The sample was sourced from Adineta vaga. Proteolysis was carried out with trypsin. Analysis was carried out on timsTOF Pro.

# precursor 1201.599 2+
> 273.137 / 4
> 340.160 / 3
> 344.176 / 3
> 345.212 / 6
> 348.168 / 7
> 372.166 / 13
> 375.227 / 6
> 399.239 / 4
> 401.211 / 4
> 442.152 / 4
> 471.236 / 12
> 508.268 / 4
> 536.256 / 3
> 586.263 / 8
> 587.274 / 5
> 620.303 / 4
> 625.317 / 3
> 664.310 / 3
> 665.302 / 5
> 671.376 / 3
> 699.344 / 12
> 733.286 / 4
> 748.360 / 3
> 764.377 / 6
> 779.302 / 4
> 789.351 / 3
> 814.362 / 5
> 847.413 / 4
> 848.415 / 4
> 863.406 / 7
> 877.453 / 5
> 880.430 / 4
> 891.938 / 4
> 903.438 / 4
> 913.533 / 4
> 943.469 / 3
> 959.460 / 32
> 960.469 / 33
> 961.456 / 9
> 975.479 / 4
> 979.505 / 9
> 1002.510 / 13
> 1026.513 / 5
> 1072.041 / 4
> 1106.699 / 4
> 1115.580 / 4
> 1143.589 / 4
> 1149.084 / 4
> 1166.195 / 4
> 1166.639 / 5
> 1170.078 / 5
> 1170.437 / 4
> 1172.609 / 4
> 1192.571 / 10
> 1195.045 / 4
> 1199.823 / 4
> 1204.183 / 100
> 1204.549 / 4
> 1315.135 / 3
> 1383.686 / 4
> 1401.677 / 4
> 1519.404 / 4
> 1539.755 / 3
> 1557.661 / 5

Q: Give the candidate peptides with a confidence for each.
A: YHAVDLFGVQEALPNQMNDIK - confident

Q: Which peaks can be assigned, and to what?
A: a2 at 273.137 | int PNQ at 340.160 | a3 at 344.176 | b3 at 372.166 | y3 at 375.227 | b4 at 471.236 | b5 at 586.263 | y5 at 620.303 | b6 at 699.344 | y6 at 748.360 | b16²⁺ at 891.938 | b8 at 903.438 | y8 at 959.460 | y8+i at 960.469 | b9 at 1002.510 | y10 at 1143.589 | prec-H2O²⁺ at 1192.571 | y14-NH3 at 1539.755